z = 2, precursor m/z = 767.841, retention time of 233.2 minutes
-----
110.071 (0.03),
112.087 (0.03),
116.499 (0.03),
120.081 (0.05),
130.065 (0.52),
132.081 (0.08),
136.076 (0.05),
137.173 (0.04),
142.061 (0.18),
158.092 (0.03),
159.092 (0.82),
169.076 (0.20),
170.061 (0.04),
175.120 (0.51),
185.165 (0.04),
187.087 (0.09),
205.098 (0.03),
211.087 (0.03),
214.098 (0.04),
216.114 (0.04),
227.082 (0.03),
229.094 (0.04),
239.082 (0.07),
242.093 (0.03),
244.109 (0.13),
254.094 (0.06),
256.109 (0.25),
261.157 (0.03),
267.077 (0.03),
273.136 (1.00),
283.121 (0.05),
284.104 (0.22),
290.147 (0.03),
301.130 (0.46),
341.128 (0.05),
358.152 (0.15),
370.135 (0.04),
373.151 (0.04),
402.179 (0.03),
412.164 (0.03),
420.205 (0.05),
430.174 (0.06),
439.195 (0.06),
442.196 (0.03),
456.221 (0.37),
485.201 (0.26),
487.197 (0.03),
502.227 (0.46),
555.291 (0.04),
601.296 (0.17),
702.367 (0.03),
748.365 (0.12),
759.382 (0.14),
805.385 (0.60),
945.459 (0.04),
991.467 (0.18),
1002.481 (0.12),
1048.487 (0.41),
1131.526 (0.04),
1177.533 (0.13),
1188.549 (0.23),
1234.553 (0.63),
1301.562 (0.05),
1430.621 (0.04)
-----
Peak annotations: a2 (273.136), imm. W (159.092), y11 (1234.553), y7 (805.385), y1 (175.120), b2 (301.130), y4 (502.227), y9 (1048.487), y4-NH3 (485.201), b2-NH3 (284.104), y8 (991.467), y5 (601.296), b3 (358.152), y10 (1177.533), int(WG) (244.109), y6 (748.365), int(WGEG) (430.174), b2-H2O (283.121), b3-NH3 (341.128), imm. F (120.081), int(WG-CO) (216.114), int(WGE) (373.151), imm. R-NH3 (112.087), b4 (487.197), y1-NH3 (158.092), y2 (290.147), int(GF) (205.098)
Sequence: NWGEGWGFVPS[Formyl]DR
ID confidence: fairly high
Monoisotopic mass: 1533.6637 Da | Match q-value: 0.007

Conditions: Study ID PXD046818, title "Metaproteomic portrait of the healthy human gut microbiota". Sample conditions: organism: human gut metagenome; material: feces; clinical group: healthy. Proteolytic enzyme: trypsin. Instrument: orbitrap, HCD.